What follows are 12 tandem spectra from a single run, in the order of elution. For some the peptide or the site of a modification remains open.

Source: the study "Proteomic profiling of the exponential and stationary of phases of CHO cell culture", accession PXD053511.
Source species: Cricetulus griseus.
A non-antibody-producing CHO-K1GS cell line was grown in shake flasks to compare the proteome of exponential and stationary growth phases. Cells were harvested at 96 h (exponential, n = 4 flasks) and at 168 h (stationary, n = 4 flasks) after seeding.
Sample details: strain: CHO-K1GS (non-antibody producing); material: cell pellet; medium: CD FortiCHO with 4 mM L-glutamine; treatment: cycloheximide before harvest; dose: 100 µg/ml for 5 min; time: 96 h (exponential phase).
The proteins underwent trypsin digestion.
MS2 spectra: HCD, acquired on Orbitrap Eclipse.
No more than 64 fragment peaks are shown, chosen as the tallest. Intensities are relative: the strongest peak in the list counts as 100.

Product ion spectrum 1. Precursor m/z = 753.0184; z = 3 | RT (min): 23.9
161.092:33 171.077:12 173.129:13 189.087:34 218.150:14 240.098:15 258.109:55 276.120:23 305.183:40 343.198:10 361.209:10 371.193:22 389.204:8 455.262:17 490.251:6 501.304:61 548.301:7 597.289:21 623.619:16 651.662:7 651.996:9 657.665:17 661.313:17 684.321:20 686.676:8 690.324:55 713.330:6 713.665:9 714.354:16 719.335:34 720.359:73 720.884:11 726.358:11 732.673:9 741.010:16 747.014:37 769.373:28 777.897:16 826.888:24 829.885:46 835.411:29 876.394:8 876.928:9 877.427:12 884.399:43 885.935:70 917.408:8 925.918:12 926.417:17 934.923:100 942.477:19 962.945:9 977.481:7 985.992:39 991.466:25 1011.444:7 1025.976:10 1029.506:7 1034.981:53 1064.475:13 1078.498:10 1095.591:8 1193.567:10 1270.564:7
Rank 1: TSSLTDDSKEPTRGNS(+79.97)PVSAK
Confidence in the match: about even, 60%
Next best: TSSLTDDSKEPT(+79.97)RGNSPVSAK (less likely, 35%)
Labelled peaks under the best match:
* 218.150 = y2+
* 305.183 = y3+
* 501.304 = y5+
* 1193.567 = y11+
* 597.289 = y11++
* 769.373 = y14++
* 826.888 = y15++
* 884.399 = y16++
* 934.923 = y17++
* 991.466 = y18++
* 661.313 = y18+++
* 1034.981 = y19++
* 690.324 = y19+++
* 1078.498 = y20++
* 719.335 = y20+++
* 189.087 = b2+
* 276.120 = b3+
* 389.204 = b4+
* 490.251 = b5+
* 1064.475 = b10+
* 1095.591 = y11-H3PO4+
* 548.301 = y11-H3PO4++
* 777.897 = y15-H3PO4++
* 835.411 = y16-H3PO4++
* 885.935 = y17-H3PO4++
* 925.918 = y17-H2O++
* 926.417 = y17-NH3++
* 942.477 = y18-H3PO4++
* 985.992 = y19-H3PO4++
* 1025.976 = y19-H2O++
* 1029.506 = y20-H3PO4++
* 171.077 = b2-H2O+
* 258.109 = b3-H2O+
* 371.193 = b4-H2O+
* 829.885 = b16-H3PO4++
* 1011.444 = b19-H2O++
* 161.092 = a2+
* 361.209 = a4+
* 720.359 = precursor-H3PO4+++
* 747.014 = precursor-H2O+++

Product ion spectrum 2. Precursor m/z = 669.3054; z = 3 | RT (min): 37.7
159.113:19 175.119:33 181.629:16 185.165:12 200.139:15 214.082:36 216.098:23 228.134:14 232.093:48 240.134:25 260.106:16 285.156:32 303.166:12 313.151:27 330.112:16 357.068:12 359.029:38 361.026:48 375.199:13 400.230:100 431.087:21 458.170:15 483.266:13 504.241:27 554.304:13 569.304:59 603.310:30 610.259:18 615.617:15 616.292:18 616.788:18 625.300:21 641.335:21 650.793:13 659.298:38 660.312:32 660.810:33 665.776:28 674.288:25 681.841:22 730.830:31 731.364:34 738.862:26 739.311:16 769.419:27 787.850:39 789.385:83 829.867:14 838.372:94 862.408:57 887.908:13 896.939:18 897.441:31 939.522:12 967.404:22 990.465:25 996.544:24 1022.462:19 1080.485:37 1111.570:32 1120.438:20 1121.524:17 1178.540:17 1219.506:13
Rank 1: SGSVTNIQVDEHSAT(+79.97)PQR
Confidence in the match: almost certain, 98%
Next best: none
Mods: phosphorylation on T15 | Chemical formula: C78H129N26O34P | Monoisotopic mass: 2004.8902 Da | Precursor mass error: +2.1 ppm | Matched intensity: 47% | Bonds covered: 10 of 17 | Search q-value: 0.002
Labelled peaks:
* 175.119 = y1+
* 400.230 = y3+
* 739.311 = y6+
* 1120.438 = y9+
* 1219.506 = y10+
* 610.259 = y10++
* 674.288 = y11++
* 730.830 = y12++
* 787.850 = y13++
* 838.372 = y14++
* 887.908 = y15++
* 232.093 = b3+
* 483.266 = y4-H3PO4+
* 554.304 = y5-H3PO4+
* 1022.462 = y9-H3PO4+
* 1121.524 = y10-H3PO4+
* 665.776 = y11-NH3++
* 681.841 = y12-H3PO4++
* 738.862 = y13-H3PO4++
* 789.385 = y14-H3PO4++
* 829.867 = y14-NH3++
* 214.082 = b3-H2O+
* 313.151 = b4-H2O+
* 625.300 = b12-H2O++
* 200.139 = int(NI-CO)
* 216.098 = int(TN)
* 228.134 = int(NI)

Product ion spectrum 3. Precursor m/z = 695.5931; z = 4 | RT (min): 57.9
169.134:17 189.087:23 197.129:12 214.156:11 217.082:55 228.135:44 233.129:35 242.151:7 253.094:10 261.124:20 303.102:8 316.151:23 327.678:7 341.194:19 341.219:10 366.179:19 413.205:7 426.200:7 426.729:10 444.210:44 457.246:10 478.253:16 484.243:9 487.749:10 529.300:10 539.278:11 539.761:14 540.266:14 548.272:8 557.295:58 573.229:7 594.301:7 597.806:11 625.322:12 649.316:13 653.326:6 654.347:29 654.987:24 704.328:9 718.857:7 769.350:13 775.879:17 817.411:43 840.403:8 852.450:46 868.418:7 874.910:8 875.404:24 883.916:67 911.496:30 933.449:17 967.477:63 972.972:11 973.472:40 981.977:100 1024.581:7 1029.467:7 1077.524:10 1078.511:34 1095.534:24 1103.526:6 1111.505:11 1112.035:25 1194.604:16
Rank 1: SEVQIPYPVSENNQVQN(+0.98)GVAFHHGK
Confidence in the match: almost certain, 99%
Next best: none
Mods: deamidation on N17 | Chemical formula: C122H183N35O40 | Monoisotopic mass: 2778.3362 Da | Precursor mass error: +2.6 ppm | Matched intensity: 86% | Bonds covered: 18 of 24 | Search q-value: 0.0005
Labelled peaks:
* 341.194 = y3+
* 478.253 = y4+
* 625.322 = y5+
* 852.450 = y8+
* 426.729 = y8++
* 967.477 = y9+
* 484.243 = y9++
* 1095.534 = y10+
* 548.272 = y10++
* 1194.604 = y11+
* 597.806 = y11++
* 718.857 = y13++
* 775.879 = y14++
* 840.403 = y15++
* 883.916 = y16++
* 933.449 = y17++
* 981.977 = y18++
* 654.987 = y18+++
* 1112.035 = y20++
* 217.082 = b2+
* 316.151 = b3+
* 444.210 = b4+
* 557.295 = b5+
* 654.347 = b6+
* 817.411 = b7+
* 1078.511 = y10-NH3+
* 539.761 = y10-NH3++
* 653.326 = y12-NH3++
* 874.910 = y16-H2O++
* 875.404 = y16-NH3++
* 972.972 = y18-H2O++
* 973.472 = y18-NH3++
* 1103.526 = y20-NH3++
* 426.200 = b4-H2O+
* 539.278 = b5-H2O+
* 540.266 = b5-NH3+
* 189.087 = a2+
* 529.300 = a5+
* 169.134 = int(PV-CO)
* 197.129 = int(PV)
* 214.156 = int(QI-CO)
* 228.135 = int(VQ)
* 233.129 = int(PY-CO)
* 242.151 = int(QI)
* 261.124 = int(PY)
* 341.219 = int(VQI)
* 413.205 = int(PVSE)
* 457.246 = int(PYPV)

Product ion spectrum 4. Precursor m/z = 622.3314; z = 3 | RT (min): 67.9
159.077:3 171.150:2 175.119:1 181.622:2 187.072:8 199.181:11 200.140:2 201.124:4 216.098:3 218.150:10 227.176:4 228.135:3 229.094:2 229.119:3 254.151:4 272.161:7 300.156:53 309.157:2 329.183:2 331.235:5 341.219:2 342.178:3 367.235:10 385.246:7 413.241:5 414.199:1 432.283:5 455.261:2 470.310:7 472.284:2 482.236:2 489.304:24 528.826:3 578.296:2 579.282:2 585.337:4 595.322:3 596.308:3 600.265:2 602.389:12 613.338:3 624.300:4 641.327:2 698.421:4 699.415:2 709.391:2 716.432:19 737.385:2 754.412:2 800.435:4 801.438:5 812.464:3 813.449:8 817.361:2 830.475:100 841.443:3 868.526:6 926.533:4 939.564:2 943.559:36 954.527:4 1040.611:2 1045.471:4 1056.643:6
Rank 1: PAESSQPGATAGLLDPVVR
Confidence in the match: highly likely, 85%
Next best: none
Mods: none | Chemical formula: C80H133N23O28 | Monoisotopic mass: 1863.9690 Da | Precursor mass error: +1.8 ppm | Matched intensity: 6% | Bonds covered: 8 of 18 | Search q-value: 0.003
Labelled peaks:
* 175.119 = y1+
* 470.310 = y4+
* 585.337 = y5+
* 698.421 = y6+
* 868.526 = y8+
* 939.564 = y9+
* 1040.611 = y10+
* 600.265 = b6+

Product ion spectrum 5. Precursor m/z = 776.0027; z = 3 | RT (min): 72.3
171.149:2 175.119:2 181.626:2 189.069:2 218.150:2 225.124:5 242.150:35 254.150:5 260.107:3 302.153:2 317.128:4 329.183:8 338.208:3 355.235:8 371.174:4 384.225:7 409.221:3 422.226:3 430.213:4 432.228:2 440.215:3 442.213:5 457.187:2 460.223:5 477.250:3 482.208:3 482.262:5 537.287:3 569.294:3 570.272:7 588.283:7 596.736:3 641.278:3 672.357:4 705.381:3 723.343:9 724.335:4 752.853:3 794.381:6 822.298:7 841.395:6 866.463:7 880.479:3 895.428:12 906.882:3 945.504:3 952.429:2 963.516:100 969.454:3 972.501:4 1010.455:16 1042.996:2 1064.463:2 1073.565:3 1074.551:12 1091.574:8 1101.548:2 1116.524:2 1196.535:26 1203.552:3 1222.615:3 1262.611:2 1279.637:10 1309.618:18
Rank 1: RHS(+79.97)TEMPGFSFQSISDYEK
Confidence in the match: about even, 60%
Next best: RHST(+79.97)EMPGFSFQSISDYEK (less likely, 20%)
Labelled peaks under the best match:
* 641.278 = y5+
* 841.395 = y7+
* 969.454 = y8+
* 1116.524 = y9+
* 1203.552 = y10+
* 752.853 = y13++
* 822.298 = b6+
* 952.429 = y8-NH3+
* 596.736 = b10-H2O++
* 794.381 = b14-H3PO4++

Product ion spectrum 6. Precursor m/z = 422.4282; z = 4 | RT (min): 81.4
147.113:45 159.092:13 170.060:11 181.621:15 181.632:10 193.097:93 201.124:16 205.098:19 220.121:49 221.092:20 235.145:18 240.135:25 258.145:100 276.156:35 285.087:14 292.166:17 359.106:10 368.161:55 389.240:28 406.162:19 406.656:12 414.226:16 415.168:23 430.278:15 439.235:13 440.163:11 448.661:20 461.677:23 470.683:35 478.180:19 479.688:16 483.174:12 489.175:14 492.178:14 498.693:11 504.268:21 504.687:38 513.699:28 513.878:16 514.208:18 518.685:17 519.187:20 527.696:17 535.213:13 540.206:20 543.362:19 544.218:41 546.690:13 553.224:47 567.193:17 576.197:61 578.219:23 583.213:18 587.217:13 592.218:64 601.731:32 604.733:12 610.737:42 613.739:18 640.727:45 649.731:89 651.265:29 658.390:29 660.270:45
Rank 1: FGYVDFESAEDLEK and a calcium ion in place of two protons (+37.947 Da), position not fixed by the fragments
Confidence in the match: highly likely, 90%
Next best: none
Labelled peaks:
* 147.113 = y1+
* 276.156 = y2+
* 389.240 = y3+
* 504.268 = y4+
* 479.688 = y8++
* 553.224 = y9++
* 610.737 = y10++
* 660.270 = y11++
* 205.098 = b2+
* 368.161 = b3+
* 258.145 = y2-H2O+
* 470.683 = y8-H2O++
* 544.218 = y9-H2O++
* 601.731 = y10-H2O++
* 651.265 = y11-H2O++

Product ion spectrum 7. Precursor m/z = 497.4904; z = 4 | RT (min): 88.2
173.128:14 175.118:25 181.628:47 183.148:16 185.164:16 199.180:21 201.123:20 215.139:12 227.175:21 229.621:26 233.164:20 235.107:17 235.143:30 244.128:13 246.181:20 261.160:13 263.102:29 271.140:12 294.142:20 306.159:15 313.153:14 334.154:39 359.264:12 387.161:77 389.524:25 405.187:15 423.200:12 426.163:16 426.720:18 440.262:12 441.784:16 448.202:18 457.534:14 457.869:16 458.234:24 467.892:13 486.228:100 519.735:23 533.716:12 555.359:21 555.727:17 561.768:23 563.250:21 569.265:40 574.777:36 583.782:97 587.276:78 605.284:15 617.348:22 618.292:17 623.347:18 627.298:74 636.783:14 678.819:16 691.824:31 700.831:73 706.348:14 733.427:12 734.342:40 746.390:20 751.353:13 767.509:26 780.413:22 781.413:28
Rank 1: DRDVTFSPATIEEELVK, carrying a calcium ion in place of two protons (+37.947 Da) at an undetermined site
Confidence in the match: highly likely, 90%
Next best: none
Labelled peaks:
* 246.181 = y2+
* 359.264 = y3+
* 617.348 = y5+
* 583.782 = y10++
* 627.298 = y11++
* 700.831 = y12++
* 751.353 = y13++
* 387.161 = b3+
* 486.228 = b4+
* 587.276 = b5+
* 294.142 = b5++
* 734.342 = b6+
* 574.777 = y10-H2O++
* 618.292 = y11-H2O++
* 691.824 = y12-H2O++
* 235.107 = b4-NH3++
* 569.265 = b5-H2O+
* 458.234 = a4+
* 706.348 = a6+
* 173.128 = int(VT-CO)
* 201.123 = int(VT)
* 215.139 = int(TI)

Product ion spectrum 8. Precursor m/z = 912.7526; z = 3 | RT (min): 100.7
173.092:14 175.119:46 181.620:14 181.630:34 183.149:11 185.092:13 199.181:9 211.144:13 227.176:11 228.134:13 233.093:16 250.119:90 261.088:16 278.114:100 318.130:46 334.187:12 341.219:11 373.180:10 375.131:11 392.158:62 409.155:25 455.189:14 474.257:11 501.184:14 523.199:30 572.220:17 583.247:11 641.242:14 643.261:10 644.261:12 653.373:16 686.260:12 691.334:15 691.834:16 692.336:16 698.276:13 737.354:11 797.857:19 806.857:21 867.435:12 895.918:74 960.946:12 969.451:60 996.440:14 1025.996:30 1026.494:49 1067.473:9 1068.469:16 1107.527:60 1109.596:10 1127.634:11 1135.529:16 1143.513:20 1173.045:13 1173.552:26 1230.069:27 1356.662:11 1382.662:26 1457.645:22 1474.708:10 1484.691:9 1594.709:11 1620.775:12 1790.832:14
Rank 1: NYNMYIFPVHWQFGQLDQHPSD
Confidence in the match: almost certain, 99%
Next best: none
Mods: none | Chemical formula: C127H170N32O35S | Monoisotopic mass: 2735.2227 Da | Precursor mass error: +4.8 ppm | Matched intensity: 65% | Bonds covered: 14 of 21 | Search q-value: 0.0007
Labelled peaks:
* 318.130 = y3+
* 455.189 = y4+
* 583.247 = y5+
* 698.276 = y6+
* 996.440 = y9+
* 1143.513 = y10+
* 1457.645 = y12+
* 1594.709 = y13+
* 797.857 = y13++
* 1790.832 = y15+
* 895.918 = y15++
* 969.451 = y16++
* 1025.996 = y17++
* 1107.527 = y18++
* 1173.045 = y19++
* 1230.069 = y20++
* 278.114 = b2+
* 392.158 = b3+
* 523.199 = b4+
* 686.260 = b5+
* 960.946 = y16-NH3++
* 261.088 = b2-NH3+
* 375.131 = b3-NH3+
* 250.119 = a2+
* 185.092 = int(PS)
* 334.187 = int(PVH)
* 409.155 = int(YNM)
* 572.220 = int(YNMY)
* 1026.494 = y17++ 13C
* 1173.552 = y19++ 13C

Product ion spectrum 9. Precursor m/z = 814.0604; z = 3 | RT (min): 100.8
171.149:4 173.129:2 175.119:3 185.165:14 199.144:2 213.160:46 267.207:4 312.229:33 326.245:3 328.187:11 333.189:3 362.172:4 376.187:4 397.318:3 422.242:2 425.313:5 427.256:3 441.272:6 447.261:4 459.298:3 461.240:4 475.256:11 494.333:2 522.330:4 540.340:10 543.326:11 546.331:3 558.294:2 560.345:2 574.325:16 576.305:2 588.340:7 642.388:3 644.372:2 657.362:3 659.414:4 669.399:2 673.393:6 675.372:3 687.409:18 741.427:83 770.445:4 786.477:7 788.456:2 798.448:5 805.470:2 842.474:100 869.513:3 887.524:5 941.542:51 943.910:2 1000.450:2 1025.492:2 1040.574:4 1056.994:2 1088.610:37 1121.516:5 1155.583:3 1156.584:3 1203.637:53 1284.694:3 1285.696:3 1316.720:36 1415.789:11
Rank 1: no reliable match

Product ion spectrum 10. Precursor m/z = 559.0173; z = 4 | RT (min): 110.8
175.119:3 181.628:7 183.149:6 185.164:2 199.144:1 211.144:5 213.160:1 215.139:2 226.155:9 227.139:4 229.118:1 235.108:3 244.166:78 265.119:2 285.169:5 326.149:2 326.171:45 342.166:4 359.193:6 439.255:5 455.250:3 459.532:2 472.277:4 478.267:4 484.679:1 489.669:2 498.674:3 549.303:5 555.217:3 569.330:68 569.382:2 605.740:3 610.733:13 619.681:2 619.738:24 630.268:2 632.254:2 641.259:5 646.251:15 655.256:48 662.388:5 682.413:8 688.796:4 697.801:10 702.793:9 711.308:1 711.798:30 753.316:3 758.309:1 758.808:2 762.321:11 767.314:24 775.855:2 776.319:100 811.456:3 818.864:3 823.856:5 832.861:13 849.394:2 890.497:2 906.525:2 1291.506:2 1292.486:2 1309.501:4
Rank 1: EYFGQFGEIEAIELPIDPK with a calcium ion in place of two protons (+37.947 Da) (unlocalised)
Confidence in the match: about even, 40%
Next best: none
Labelled peaks:
* 244.166 = y2+
* 359.193 = y3+
* 472.277 = y4+
* 569.330 = y5+
* 285.169 = y5++
* 682.413 = y6+
* 811.456 = y7+
* 1309.501 = b11+
* 226.155 = y2-H2O+
* 227.139 = y2-NH3+
* 342.166 = y3-NH3+
* 455.250 = y4-NH3+
* 906.525 = y8-H2O+
* 1291.506 = b11-H2O+
* 1292.486 = b11-NH3+
* 326.171 = int(PID)
* 439.255 = int(LPID)

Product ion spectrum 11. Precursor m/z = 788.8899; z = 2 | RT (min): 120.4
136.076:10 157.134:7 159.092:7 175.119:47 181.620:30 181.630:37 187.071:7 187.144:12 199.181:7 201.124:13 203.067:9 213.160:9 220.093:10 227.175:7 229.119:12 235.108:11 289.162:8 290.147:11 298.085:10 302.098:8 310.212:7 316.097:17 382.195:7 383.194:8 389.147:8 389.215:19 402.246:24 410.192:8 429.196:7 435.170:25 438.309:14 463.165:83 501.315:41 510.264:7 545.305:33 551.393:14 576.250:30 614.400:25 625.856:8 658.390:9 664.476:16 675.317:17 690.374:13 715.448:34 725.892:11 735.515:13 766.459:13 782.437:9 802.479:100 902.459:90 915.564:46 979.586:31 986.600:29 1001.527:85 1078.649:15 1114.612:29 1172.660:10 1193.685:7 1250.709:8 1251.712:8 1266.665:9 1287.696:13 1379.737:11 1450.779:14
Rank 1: C(+39.99)TAFLVDELGVVDR
Confidence in the match: more likely than not, 70%
Next best: none
Labelled peaks:
* 175.119 = y1+
* 290.147 = y2+
* 389.215 = y3+
* 545.305 = y5+
* 658.390 = y6+
* 902.459 = y8+
* 1001.527 = y9+
* 1114.612 = y10+
* 316.097 = b3+
* 463.165 = b4+
* 576.250 = b5+
* 675.317 = b6+
* 298.085 = b3-H2O+
* 435.170 = a4+

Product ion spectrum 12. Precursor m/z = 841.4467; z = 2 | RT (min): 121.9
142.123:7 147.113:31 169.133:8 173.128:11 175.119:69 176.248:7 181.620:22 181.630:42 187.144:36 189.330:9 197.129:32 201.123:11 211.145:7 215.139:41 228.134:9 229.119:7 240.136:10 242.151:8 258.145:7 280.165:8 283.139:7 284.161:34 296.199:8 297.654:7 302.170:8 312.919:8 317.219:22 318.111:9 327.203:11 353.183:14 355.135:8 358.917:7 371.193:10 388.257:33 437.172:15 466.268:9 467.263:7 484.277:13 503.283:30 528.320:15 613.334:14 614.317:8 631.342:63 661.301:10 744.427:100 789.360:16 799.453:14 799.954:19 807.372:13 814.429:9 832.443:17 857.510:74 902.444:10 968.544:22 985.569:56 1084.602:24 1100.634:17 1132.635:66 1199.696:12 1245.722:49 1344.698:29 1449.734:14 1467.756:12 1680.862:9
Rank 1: ITSC(+57.02)SFQLLQDAGIK picked at isotope +1
Confidence in the match: highly likely, 90%
Next best: none
Mods: carbamidomethylation on C4 | Chemical formula: C73H121N19O24S | Monoisotopic mass: 1679.8553 Da | Matched intensity: 51% | Bonds covered: 11 of 14 | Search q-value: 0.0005
Labelled peaks:
* 147.113 = y1+
* 317.219 = y3+
* 388.257 = y4+
* 503.283 = y5+
* 631.342 = y6+
* 744.427 = y7+
* 857.510 = y8+
* 985.569 = y9+
* 1132.635 = y10+
* 215.139 = b2+
* 302.170 = b3+
* 613.334 = y6-H2O+
* 614.317 = y6-NH3+
* 968.544 = y9-NH3+
* 197.129 = b2-H2O+
* 284.161 = b3-H2O+
* 187.144 = a2+
* 1680.862 = precursor+
* 242.151 = int(QL)